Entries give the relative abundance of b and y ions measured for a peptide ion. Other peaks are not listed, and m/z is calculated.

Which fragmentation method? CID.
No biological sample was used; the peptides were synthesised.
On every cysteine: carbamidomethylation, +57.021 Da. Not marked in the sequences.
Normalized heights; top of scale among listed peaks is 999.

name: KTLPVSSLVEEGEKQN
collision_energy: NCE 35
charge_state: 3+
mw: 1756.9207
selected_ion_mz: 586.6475
peaks:
- {peak_mz: 172.12, intensity: 1, ion: "b3++"}
- {peak_mz: 195.11, intensity: 2, ion: "y3++"}
- {peak_mz: 230.15, intensity: 5, ion: "b2"}
- {peak_mz: 261.12, intensity: 36, ion: "y2"}
- {peak_mz: 270.18, intensity: 9, ion: "b5++"}
- {peak_mz: 288.14, intensity: 4, ion: "y5++"}
- {peak_mz: 343.23, intensity: 42, ion: "b3"}
- {peak_mz: 352.66, intensity: 16, ion: "y6++"}
- {peak_mz: 357.21, intensity: 6, ion: "b7++"}
- {peak_mz: 389.21, intensity: 65, ion: "y3"}
- {peak_mz: 413.76, intensity: 26, ion: "b8++"}
- {peak_mz: 417.19, intensity: 26, ion: "y7++"}
- {peak_mz: 440.29, intensity: 13, ion: "b4"}
- {peak_mz: 463.29, intensity: 79, ion: "b9++"}
- {peak_mz: 466.72, intensity: 30, ion: "y8++"}
- {peak_mz: 518.26, intensity: 71, ion: "y4"}
- {peak_mz: 523.26, intensity: 16, ion: "y9++"}
- {peak_mz: 527.81, intensity: 107, ion: "b10++"}
- {peak_mz: 539.36, intensity: 19, ion: "b5"}
- {peak_mz: 566.78, intensity: 8, ion: "y10++"}
- {peak_mz: 575.28, intensity: 279, ion: "y5"}
- {peak_mz: 592.33, intensity: 22, ion: "b11++"}
- {peak_mz: 610.29, intensity: 10, ion: "y11++"}
- {peak_mz: 620.84, intensity: 38, ion: "b12++"}
- {peak_mz: 626.39, intensity: 10, ion: "b6"}
- {peak_mz: 685.36, intensity: 124, ion: "b13++"}
- {peak_mz: 704.32, intensity: 63, ion: "y6"}
- {peak_mz: 708.35, intensity: 25, ion: "y13++"}
- {peak_mz: 713.42, intensity: 24, ion: "b7"}
- {peak_mz: 749.41, intensity: 319, ion: "b14++"}
- {peak_mz: 813.44, intensity: 999, ion: "b15++"}
- {peak_mz: 815.42, intensity: 106, ion: "y15++"}
- {peak_mz: 826.50, intensity: 59, ion: "b8"}
- {peak_mz: 833.36, intensity: 68, ion: "y7"}
- {peak_mz: 925.57, intensity: 57, ion: "b9"}
- {peak_mz: 932.43, intensity: 15, ion: "y8"}
- {peak_mz: 1045.52, intensity: 4, ion: "y9"}
- {peak_mz: 1054.61, intensity: 22, ion: "b10"}
- {peak_mz: 1132.55, intensity: 1, ion: "y10"}
- {peak_mz: 1183.66, intensity: 2, ion: "b11"}
- {peak_mz: 1219.58, intensity: 1, ion: "y11"}
- {peak_mz: 1240.68, intensity: 1, ion: "b12"}
- {peak_mz: 1369.72, intensity: 10, ion: "b13"}
- {peak_mz: 1497.82, intensity: 4, ion: "b14"}

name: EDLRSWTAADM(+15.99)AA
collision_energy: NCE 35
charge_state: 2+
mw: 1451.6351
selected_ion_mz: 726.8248
peaks:
- {peak_mz: 245.08, intensity: 15, ion: "b2"}
- {peak_mz: 308.13, intensity: 93, ion: "y3"}
- {peak_mz: 358.16, intensity: 14, ion: "b3"}
- {peak_mz: 394.19, intensity: 13, ion: "b6++"}
- {peak_mz: 423.15, intensity: 260, ion: "y4"}
- {peak_mz: 480.23, intensity: 31, ion: "b8++"}
- {peak_mz: 494.19, intensity: 212, ion: "y5"}
- {peak_mz: 514.26, intensity: 163, ion: "b4"}
- {peak_mz: 515.75, intensity: 40, ion: "b9++"}
- {peak_mz: 548.25, intensity: 22, ion: "y10++"}
- {peak_mz: 565.23, intensity: 308, ion: "y6"}
- {peak_mz: 573.26, intensity: 99, ion: "b10++"}
- {peak_mz: 601.29, intensity: 97, ion: "b5"}
- {peak_mz: 604.79, intensity: 134, ion: "y11++"}
- {peak_mz: 646.78, intensity: 813, ion: "b11++"}
- {peak_mz: 662.30, intensity: 63, ion: "y12++"}
- {peak_mz: 666.28, intensity: 350, ion: "y7"}
- {peak_mz: 682.30, intensity: 999, ion: "b12++"}
- {peak_mz: 787.37, intensity: 361, ion: "b6"}
- {peak_mz: 852.36, intensity: 89, ion: "y8"}
- {peak_mz: 888.42, intensity: 418, ion: "b7"}
- {peak_mz: 939.39, intensity: 117, ion: "y9"}
- {peak_mz: 959.46, intensity: 470, ion: "b8"}
- {peak_mz: 1030.50, intensity: 627, ion: "b9"}
- {peak_mz: 1095.49, intensity: 24, ion: "y10"}
- {peak_mz: 1145.52, intensity: 164, ion: "b10"}
- {peak_mz: 1208.57, intensity: 14, ion: "y11"}
- {peak_mz: 1292.56, intensity: 42, ion: "b11"}
- {peak_mz: 1323.60, intensity: 3, ion: "y12"}
- {peak_mz: 1363.59, intensity: 1, ion: "b12"}

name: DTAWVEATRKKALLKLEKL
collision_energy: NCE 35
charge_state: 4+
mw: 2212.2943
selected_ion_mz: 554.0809
peaks:
- {peak_mz: 195.12, intensity: 3, ion: "y3++"}
- {peak_mz: 210.81, intensity: 4, ion: "y5+++"}
- {peak_mz: 217.08, intensity: 563, ion: "b2"}
- {peak_mz: 251.67, intensity: 74, ion: "y4++"}
- {peak_mz: 260.20, intensity: 86, ion: "y2"}
- {peak_mz: 286.20, intensity: 32, ion: "y7+++"}
- {peak_mz: 288.12, intensity: 150, ion: "b3"}
- {peak_mz: 309.88, intensity: 8, ion: "y8+++"}
- {peak_mz: 352.58, intensity: 6, ion: "y9+++"}
- {peak_mz: 372.25, intensity: 26, ion: "y6++"}
- {peak_mz: 386.87, intensity: 9, ion: "b10+++"}
- {peak_mz: 389.24, intensity: 47, ion: "y3"}
- {peak_mz: 395.28, intensity: 18, ion: "y10+++"}
- {peak_mz: 429.57, intensity: 154, ion: "b11+++"}
- {peak_mz: 447.31, intensity: 100, ion: "y11+++"}
- {peak_mz: 453.25, intensity: 6, ion: "b12+++"}
- {peak_mz: 464.32, intensity: 40, ion: "y8++"}
- {peak_mz: 474.20, intensity: 282, ion: "b4"}
- {peak_mz: 480.99, intensity: 132, ion: "y12+++"}
- {peak_mz: 502.32, intensity: 206, ion: "y4"}
- {peak_mz: 504.67, intensity: 999, ion: "y13+++"}
- {peak_mz: 515.75, intensity: 50, ion: "b9++"}
- {peak_mz: 528.36, intensity: 648, ion: "y9++"}
- {peak_mz: 528.64, intensity: 648, ion: "b14+++"}
- {peak_mz: 547.69, intensity: 119, ion: "y14+++"}
- {peak_mz: 571.33, intensity: 231, ion: "b15+++"}
- {peak_mz: 573.27, intensity: 83, ion: "b5"}
- {peak_mz: 580.71, intensity: 151, ion: "y15+++"}
- {peak_mz: 592.41, intensity: 122, ion: "y10++"}
- {peak_mz: 609.03, intensity: 50, ion: "b16+++"}
- {peak_mz: 630.42, intensity: 115, ion: "y5"}
- {peak_mz: 652.04, intensity: 86, ion: "b17+++"}
- {peak_mz: 670.46, intensity: 81, ion: "y11++"}
- {peak_mz: 679.36, intensity: 25, ion: "b12++"}
- {peak_mz: 694.74, intensity: 348, ion: "b18+++"}
- {peak_mz: 700.10, intensity: 139, ion: "y18+++"}
- {peak_mz: 720.98, intensity: 37, ion: "y12++"}
- {peak_mz: 735.91, intensity: 22, ion: "b13++"}
- {peak_mz: 743.50, intensity: 72, ion: "y6"}
- {peak_mz: 756.50, intensity: 158, ion: "y13++"}
- {peak_mz: 773.35, intensity: 40, ion: "b7"}
- {peak_mz: 792.45, intensity: 61, ion: "b14++"}
- {peak_mz: 821.02, intensity: 330, ion: "y14++"}
- {peak_mz: 856.50, intensity: 129, ion: "b15++"}
- {peak_mz: 856.59, intensity: 129, ion: "y7"}
- {peak_mz: 870.56, intensity: 175, ion: "y15++"}
- {peak_mz: 874.39, intensity: 10, ion: "b8"}
- {peak_mz: 927.62, intensity: 107, ion: "y8"}
- {peak_mz: 977.56, intensity: 46, ion: "b17++"}
- {peak_mz: 999.12, intensity: 4, ion: "y17++"}
- {peak_mz: 1030.50, intensity: 8, ion: "b9"}
- {peak_mz: 1049.64, intensity: 1, ion: "y18++"}
- {peak_mz: 1055.72, intensity: 10, ion: "y9"}
- {peak_mz: 1183.81, intensity: 3, ion: "y10"}

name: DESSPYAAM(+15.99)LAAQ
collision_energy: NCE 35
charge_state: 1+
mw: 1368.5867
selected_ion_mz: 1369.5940
peaks:
- {peak_mz: 402.23, intensity: 2, ion: "y4"}
- {peak_mz: 419.14, intensity: 2, ion: "b4"}
- {peak_mz: 516.19, intensity: 6, ion: "b5"}
- {peak_mz: 549.27, intensity: 56, ion: "y5"}
- {peak_mz: 620.31, intensity: 85, ion: "y6"}
- {peak_mz: 679.26, intensity: 10, ion: "b6"}
- {peak_mz: 691.34, intensity: 57, ion: "y7"}
- {peak_mz: 750.29, intensity: 62, ion: "b7"}
- {peak_mz: 821.33, intensity: 118, ion: "b8"}
- {peak_mz: 854.41, intensity: 9, ion: "y8"}
- {peak_mz: 951.46, intensity: 498, ion: "y9"}
- {peak_mz: 968.37, intensity: 132, ion: "b9"}
- {peak_mz: 1038.49, intensity: 135, ion: "y10"}
- {peak_mz: 1081.45, intensity: 339, ion: "b10"}
- {peak_mz: 1125.52, intensity: 92, ion: "y11"}
- {peak_mz: 1152.49, intensity: 732, ion: "b11"}
- {peak_mz: 1223.52, intensity: 999, ion: "b12"}
- {peak_mz: 1254.57, intensity: 37, ion: "y12"}

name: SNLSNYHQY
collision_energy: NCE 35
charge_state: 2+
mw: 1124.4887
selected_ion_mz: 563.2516
peaks:
- {peak_mz: 182.08, intensity: 44, ion: "y1"}
- {peak_mz: 202.08, intensity: 387, ion: "b2"}
- {peak_mz: 310.14, intensity: 46, ion: "y2"}
- {peak_mz: 315.17, intensity: 234, ion: "b3"}
- {peak_mz: 362.66, intensity: 5, ion: "y5++"}
- {peak_mz: 402.20, intensity: 101, ion: "b4"}
- {peak_mz: 406.17, intensity: 10, ion: "y6++"}
- {peak_mz: 408.69, intensity: 7, ion: "b7++"}
- {peak_mz: 447.20, intensity: 386, ion: "y3"}
- {peak_mz: 462.71, intensity: 154, ion: "y7++"}
- {peak_mz: 472.71, intensity: 160, ion: "b8++"}
- {peak_mz: 516.24, intensity: 64, ion: "b5"}
- {peak_mz: 519.74, intensity: 57, ion: "y8++"}
- {peak_mz: 610.26, intensity: 310, ion: "y4"}
- {peak_mz: 679.30, intensity: 82, ion: "b6"}
- {peak_mz: 724.30, intensity: 403, ion: "y5"}
- {peak_mz: 811.34, intensity: 999, ion: "y6"}
- {peak_mz: 816.36, intensity: 70, ion: "b7"}
- {peak_mz: 924.42, intensity: 480, ion: "y7"}
- {peak_mz: 944.42, intensity: 52, ion: "b8"}
- {peak_mz: 1038.46, intensity: 1, ion: "y8"}

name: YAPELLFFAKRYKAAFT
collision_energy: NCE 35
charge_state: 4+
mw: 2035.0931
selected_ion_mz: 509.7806
peaks:
- {peak_mz: 235.11, intensity: 46, ion: "b2"}
- {peak_mz: 267.13, intensity: 1, ion: "y2"}
- {peak_mz: 286.16, intensity: 1, ion: "y7+++"}
- {peak_mz: 332.16, intensity: 1, ion: "b3"}
- {peak_mz: 338.17, intensity: 1, ion: "y3"}
- {peak_mz: 401.56, intensity: 1, ion: "y10+++"}
- {peak_mz: 409.21, intensity: 1, ion: "y4"}
- {peak_mz: 428.74, intensity: 1, ion: "y7++"}
- {peak_mz: 450.58, intensity: 5, ion: "y11+++"}
- {peak_mz: 461.20, intensity: 2, ion: "b4"}
- {peak_mz: 488.28, intensity: 3, ion: "y12+++"}
- {peak_mz: 500.61, intensity: 9, ion: "b12+++"}
- {peak_mz: 525.97, intensity: 4, ion: "y13+++"}
- {peak_mz: 528.30, intensity: 2, ion: "y9++"}
- {peak_mz: 543.30, intensity: 1, ion: "b13+++"}
- {peak_mz: 568.99, intensity: 3, ion: "y14+++"}
- {peak_mz: 574.29, intensity: 5, ion: "b5"}
- {peak_mz: 601.34, intensity: 999, ion: "y15+++"}
- {peak_mz: 601.84, intensity: 999, ion: "y10++"}
- {peak_mz: 625.02, intensity: 41, ion: "y16+++"}
- {peak_mz: 639.69, intensity: 2, ion: "b16+++"}
- {peak_mz: 668.87, intensity: 1, ion: "b11++"}
- {peak_mz: 675.37, intensity: 20, ion: "y11++"}
- {peak_mz: 687.37, intensity: 3, ion: "b6"}
- {peak_mz: 700.37, intensity: 1, ion: "y6"}
- {peak_mz: 731.91, intensity: 5, ion: "y12++"}
- {peak_mz: 788.46, intensity: 10, ion: "y13++"}
- {peak_mz: 834.44, intensity: 1, ion: "b7"}
- {peak_mz: 849.97, intensity: 1, ion: "b14++"}
- {peak_mz: 852.98, intensity: 3, ion: "y14++"}
- {peak_mz: 885.49, intensity: 1, ion: "b15++"}

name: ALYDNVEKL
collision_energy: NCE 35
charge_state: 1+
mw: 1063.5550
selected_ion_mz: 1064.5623
peaks:
- {peak_mz: 348.19, intensity: 49, ion: "b3"}
- {peak_mz: 389.24, intensity: 95, ion: "y3"}
- {peak_mz: 463.22, intensity: 114, ion: "b4"}
- {peak_mz: 488.31, intensity: 194, ion: "y4"}
- {peak_mz: 577.26, intensity: 220, ion: "b5"}
- {peak_mz: 602.35, intensity: 625, ion: "y5"}
- {peak_mz: 676.33, intensity: 999, ion: "b6"}
- {peak_mz: 717.38, intensity: 330, ion: "y6"}
- {peak_mz: 805.37, intensity: 455, ion: "b7"}
- {peak_mz: 880.44, intensity: 450, ion: "y7"}
- {peak_mz: 933.47, intensity: 297, ion: "b8"}
- {peak_mz: 993.53, intensity: 37, ion: "y8"}

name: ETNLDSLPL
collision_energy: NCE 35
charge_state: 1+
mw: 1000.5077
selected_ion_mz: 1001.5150
peaks:
- {peak_mz: 342.24, intensity: 6, ion: "y3"}
- {peak_mz: 345.14, intensity: 3, ion: "b3"}
- {peak_mz: 429.27, intensity: 2, ion: "y4"}
- {peak_mz: 458.22, intensity: 7, ion: "b4"}
- {peak_mz: 573.25, intensity: 32, ion: "b5"}
- {peak_mz: 657.38, intensity: 8, ion: "y6"}
- {peak_mz: 660.28, intensity: 42, ion: "b6"}
- {peak_mz: 771.42, intensity: 3, ion: "y7"}
- {peak_mz: 773.37, intensity: 999, ion: "b7"}
- {peak_mz: 870.42, intensity: 27, ion: "b8"}

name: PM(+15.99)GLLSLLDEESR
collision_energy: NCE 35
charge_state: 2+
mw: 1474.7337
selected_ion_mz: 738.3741
peaks:
- {peak_mz: 245.10, intensity: 129, ion: "b2"}
- {peak_mz: 262.15, intensity: 116, ion: "y2"}
- {peak_mz: 302.12, intensity: 132, ion: "b3"}
- {peak_mz: 391.19, intensity: 101, ion: "y3"}
- {peak_mz: 415.20, intensity: 269, ion: "b4"}
- {peak_mz: 431.22, intensity: 20, ion: "y7++"}
- {peak_mz: 520.24, intensity: 440, ion: "y4"}
- {peak_mz: 528.29, intensity: 271, ion: "b5"}
- {peak_mz: 531.28, intensity: 32, ion: "y9++"}
- {peak_mz: 587.82, intensity: 32, ion: "y10++"}
- {peak_mz: 615.32, intensity: 135, ion: "b6"}
- {peak_mz: 616.33, intensity: 59, ion: "y11++"}
- {peak_mz: 635.26, intensity: 426, ion: "y5"}
- {peak_mz: 689.85, intensity: 130, ion: "y12++"}
- {peak_mz: 728.40, intensity: 74, ion: "b7"}
- {peak_mz: 748.35, intensity: 372, ion: "y6"}
- {peak_mz: 841.49, intensity: 100, ion: "b8"}
- {peak_mz: 861.43, intensity: 377, ion: "y7"}
- {peak_mz: 948.46, intensity: 999, ion: "y8"}
- {peak_mz: 956.51, intensity: 274, ion: "b9"}
- {peak_mz: 1061.55, intensity: 699, ion: "y9"}
- {peak_mz: 1085.55, intensity: 58, ion: "b10"}
- {peak_mz: 1174.63, intensity: 89, ion: "y10"}
- {peak_mz: 1214.60, intensity: 110, ion: "b11"}
- {peak_mz: 1231.65, intensity: 462, ion: "y11"}
- {peak_mz: 1301.63, intensity: 31, ion: "b12"}
- {peak_mz: 1378.69, intensity: 22, ion: "y12"}

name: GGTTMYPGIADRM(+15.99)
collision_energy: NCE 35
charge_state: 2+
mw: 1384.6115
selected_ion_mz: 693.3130
peaks:
- {peak_mz: 216.10, intensity: 2, ion: "b3"}
- {peak_mz: 317.15, intensity: 7, ion: "b4"}
- {peak_mz: 322.15, intensity: 17, ion: "y2"}
- {peak_mz: 388.19, intensity: 20, ion: "y7++"}
- {peak_mz: 437.18, intensity: 39, ion: "y3"}
- {peak_mz: 448.19, intensity: 57, ion: "b5"}
- {peak_mz: 469.72, intensity: 24, ion: "y8++"}
- {peak_mz: 508.22, intensity: 159, ion: "y4"}
- {peak_mz: 535.24, intensity: 30, ion: "y9++"}
- {peak_mz: 585.77, intensity: 41, ion: "y10++"}
- {peak_mz: 611.25, intensity: 206, ion: "b6"}
- {peak_mz: 621.30, intensity: 21, ion: "y5"}
- {peak_mz: 636.29, intensity: 19, ion: "y11++"}
- {peak_mz: 664.80, intensity: 7, ion: "y12++"}
- {peak_mz: 678.32, intensity: 37, ion: "y6"}
- {peak_mz: 708.30, intensity: 11, ion: "b7"}
- {peak_mz: 765.32, intensity: 9, ion: "b8"}
- {peak_mz: 775.38, intensity: 999, ion: "y7"}
- {peak_mz: 878.41, intensity: 106, ion: "b9"}
- {peak_mz: 938.44, intensity: 425, ion: "y8"}
- {peak_mz: 949.44, intensity: 35, ion: "b10"}
- {peak_mz: 1064.47, intensity: 14, ion: "b11"}
- {peak_mz: 1069.48, intensity: 65, ion: "y9"}
- {peak_mz: 1170.53, intensity: 9, ion: "y10"}
- {peak_mz: 1220.57, intensity: 23, ion: "b12"}
- {peak_mz: 1271.58, intensity: 1, ion: "y11"}